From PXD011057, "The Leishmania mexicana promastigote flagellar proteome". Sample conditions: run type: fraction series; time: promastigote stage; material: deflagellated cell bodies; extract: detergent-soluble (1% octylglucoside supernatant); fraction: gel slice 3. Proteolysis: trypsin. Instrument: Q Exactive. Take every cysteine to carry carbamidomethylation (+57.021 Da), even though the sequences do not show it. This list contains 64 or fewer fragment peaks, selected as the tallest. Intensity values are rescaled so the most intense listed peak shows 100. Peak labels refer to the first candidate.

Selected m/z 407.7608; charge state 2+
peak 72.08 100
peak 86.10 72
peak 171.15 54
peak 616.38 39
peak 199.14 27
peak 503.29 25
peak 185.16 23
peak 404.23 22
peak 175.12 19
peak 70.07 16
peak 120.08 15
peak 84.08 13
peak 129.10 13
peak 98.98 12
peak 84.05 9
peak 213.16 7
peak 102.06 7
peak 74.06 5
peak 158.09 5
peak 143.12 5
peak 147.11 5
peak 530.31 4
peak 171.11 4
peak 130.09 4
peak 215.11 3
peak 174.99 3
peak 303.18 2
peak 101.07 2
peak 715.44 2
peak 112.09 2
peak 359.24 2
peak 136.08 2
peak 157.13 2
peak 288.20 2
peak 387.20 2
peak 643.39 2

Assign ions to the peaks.
- Imm-V, 72.08
- Imm-T, 74.06
- Imm-L/I, 86.10
- Imm-R-NH3, 112.09
- y1-NH3, 158.09
- a2, 171.15
- y1, 175.12
- internal VI-CO, 185.16
- b2, 199.14
- internal VI, 213.16
- y2-NH3, 215.11
- y3, 303.18
- y4-NH3, 387.20
- y4, 404.23
- y5, 503.29
- y6, 616.38

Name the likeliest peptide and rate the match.
#1 VVIVTAGR (confidence 0.99)

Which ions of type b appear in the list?
b2.

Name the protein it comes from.
Ribosomal protein L27 (LMXM_31_2690, E9B348), residues 10 to 17; number of other genes with the same peptide: 1.

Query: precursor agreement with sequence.
Error -0.2 ppm vs. calculated m/z 407.7609.

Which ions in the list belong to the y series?
y1, y3, y4, y5 and y6.